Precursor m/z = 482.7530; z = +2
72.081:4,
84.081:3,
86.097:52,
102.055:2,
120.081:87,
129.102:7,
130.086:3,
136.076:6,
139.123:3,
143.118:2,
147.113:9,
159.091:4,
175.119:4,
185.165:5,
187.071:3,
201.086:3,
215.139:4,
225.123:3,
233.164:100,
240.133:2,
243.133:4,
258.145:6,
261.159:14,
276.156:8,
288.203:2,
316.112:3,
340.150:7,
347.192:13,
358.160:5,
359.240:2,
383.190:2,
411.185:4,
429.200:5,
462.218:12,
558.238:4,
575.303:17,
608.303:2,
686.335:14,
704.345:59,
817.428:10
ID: FIELDAEK
Assignment confidence: very strong, 99%
Mods: none
Calculated mass: 963.4913 Da
Explained intensity: 91%
Bond coverage: 7 of 7
Observed mass: 963.491 Da
Peak labels:
72.081:4 (?),
84.081:3 (Imm-K-NH3),
86.097:52 (Imm-L/I),
102.055:2 (Imm-E),
120.081:87 (Imm-F),
129.102:7 (y1-H2O),
130.086:3 (y1-NH3),
136.076:6 (?),
139.123:3 (?),
143.118:2 (?),
147.113:9 (y1),
159.091:4 (?),
175.119:4 (?),
185.165:5 (?),
187.071:3 (internal DA),
201.086:3 (internal AE),
215.139:4 (internal IE-CO),
225.123:3 (internal IE-H2O),
233.164:100 (a2),
240.133:2 (?),
243.133:4 (internal IE),
258.145:6 (y2-H2O),
261.159:14 (b2),
276.156:8 (y2),
288.203:2 (?),
316.112:3 (internal DAE),
340.150:7 (internal ELD-H2O),
347.192:13 (y3),
358.160:5 (internal ELD),
359.240:2 (?),
383.190:2 (?),
411.185:4 (?),
429.200:5 (internal ELDA),
462.218:12 (y4),
558.238:4 (?),
575.303:17 (y5),
608.303:2 (?),
686.335:14 (y6-H2O),
704.345:59 (y6),
817.428:10 (y7)

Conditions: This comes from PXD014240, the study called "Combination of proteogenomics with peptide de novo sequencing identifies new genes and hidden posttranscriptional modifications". The analysed material came from Sordaria macrospora. Sample details: strain: R19027 (wild type); genotype: wild type; genome: PRJNA391581; material: mycelium; time: 7 days; medium: BMM liquid medium; method: trypsin digestion, pH 8. Proteins were cut into peptides with trypsin.